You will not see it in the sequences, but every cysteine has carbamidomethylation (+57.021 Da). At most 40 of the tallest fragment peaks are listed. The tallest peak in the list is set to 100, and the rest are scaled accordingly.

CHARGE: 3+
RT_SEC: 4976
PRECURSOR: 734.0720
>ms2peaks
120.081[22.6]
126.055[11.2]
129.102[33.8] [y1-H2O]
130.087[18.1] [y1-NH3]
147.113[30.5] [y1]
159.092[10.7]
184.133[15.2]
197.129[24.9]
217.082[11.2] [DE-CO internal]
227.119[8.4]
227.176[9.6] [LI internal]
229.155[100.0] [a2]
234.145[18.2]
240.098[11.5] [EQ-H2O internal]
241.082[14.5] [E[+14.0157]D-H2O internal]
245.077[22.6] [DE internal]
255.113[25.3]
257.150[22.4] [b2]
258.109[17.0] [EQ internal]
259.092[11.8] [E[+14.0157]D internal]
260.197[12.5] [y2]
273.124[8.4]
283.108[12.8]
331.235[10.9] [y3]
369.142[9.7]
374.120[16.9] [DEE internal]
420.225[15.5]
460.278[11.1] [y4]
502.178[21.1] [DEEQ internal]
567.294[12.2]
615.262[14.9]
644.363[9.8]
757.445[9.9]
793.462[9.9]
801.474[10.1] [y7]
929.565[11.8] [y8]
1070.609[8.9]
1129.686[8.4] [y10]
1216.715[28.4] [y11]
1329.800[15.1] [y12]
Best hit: IE[+14.0157]DEEQLISSLKDLIEAIK
P(correct): 85%
Lower-ranked matches: something unlisted - 15%
Modified residues: methylation on E2 | Calculated mass: 2199.1886 Da | Mass error: +2.5 ppm | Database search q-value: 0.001 | Protein's organism: Treponema denticola

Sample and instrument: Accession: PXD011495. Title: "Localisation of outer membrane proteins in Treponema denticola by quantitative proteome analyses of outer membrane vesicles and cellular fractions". Origin (species): Treponema denticola ATCC 35405. Experimental condition: strain: ATCC 35405. Proteins were digested with trypsin. Which instrument and fragmentation? Q Exactive and HCD.